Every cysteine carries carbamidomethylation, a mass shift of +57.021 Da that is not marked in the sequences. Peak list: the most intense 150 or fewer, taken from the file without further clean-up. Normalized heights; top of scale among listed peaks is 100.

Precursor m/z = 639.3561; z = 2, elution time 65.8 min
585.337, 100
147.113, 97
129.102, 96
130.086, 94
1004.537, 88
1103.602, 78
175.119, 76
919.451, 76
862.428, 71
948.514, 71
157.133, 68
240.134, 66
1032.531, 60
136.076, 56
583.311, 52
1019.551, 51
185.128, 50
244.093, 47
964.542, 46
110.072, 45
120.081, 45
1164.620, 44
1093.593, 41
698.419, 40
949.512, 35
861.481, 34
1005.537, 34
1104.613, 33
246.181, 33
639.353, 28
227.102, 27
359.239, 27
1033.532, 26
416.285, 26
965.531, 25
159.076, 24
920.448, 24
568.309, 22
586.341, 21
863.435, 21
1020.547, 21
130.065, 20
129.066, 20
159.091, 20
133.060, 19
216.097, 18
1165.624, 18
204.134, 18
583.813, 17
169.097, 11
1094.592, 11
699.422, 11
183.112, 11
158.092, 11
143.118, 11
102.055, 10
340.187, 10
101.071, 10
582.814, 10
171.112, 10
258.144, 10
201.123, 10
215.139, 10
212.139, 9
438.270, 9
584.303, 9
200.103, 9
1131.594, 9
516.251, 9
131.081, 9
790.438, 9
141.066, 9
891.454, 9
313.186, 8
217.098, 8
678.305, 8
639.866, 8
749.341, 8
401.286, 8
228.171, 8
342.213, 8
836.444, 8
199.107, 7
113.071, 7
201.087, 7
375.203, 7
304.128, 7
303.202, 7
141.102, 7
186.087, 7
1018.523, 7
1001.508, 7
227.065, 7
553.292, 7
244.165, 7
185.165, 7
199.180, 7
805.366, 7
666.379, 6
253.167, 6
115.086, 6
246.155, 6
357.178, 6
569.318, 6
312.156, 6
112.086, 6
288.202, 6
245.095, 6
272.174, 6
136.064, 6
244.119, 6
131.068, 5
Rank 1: LAEGQIIDGLVK, carrying a sodium ion in place of a proton (+21.982 Da) at an undetermined site (confidence 90%)
Observed mass: 1276.698 Da
Fragment matches:
y1: 147.113
y2: 246.181
y4: 416.285
y5: 553.292
y6: 666.379
y9: 964.542
y10: 1093.593
y11: 1164.620
y11^2+: 582.814
b2: 185.128
b8: 862.428
b9: 919.451
b10: 1032.531
b11: 1131.594
y1-18: 129.102
y1-17: 130.086
y2-18: 228.171
a2: 157.133
a9: 891.454
a10: 1004.537
a11: 1103.602
prec^2+: 639.353
imm. Q: 101.071
imm. E: 102.055
b8 M+1: 863.435
b9 M+1: 920.448
a10 M+1: 1005.537
b10 M+1: 1033.532
y10 M+1: 1094.592
a11 M+1: 1104.613
y11 M+1: 1165.624

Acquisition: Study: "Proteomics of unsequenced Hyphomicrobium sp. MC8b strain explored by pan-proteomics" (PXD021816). The origin of the sample is Hyphomicrobium sp. MC8b. Sample details: strain: MC8b; material: cells; medium: mineral minimal medium; time: exponential phase; genome: PRJEB40967. Enzyme used for proteolysis: trypsin. Run on Q Exactive HF.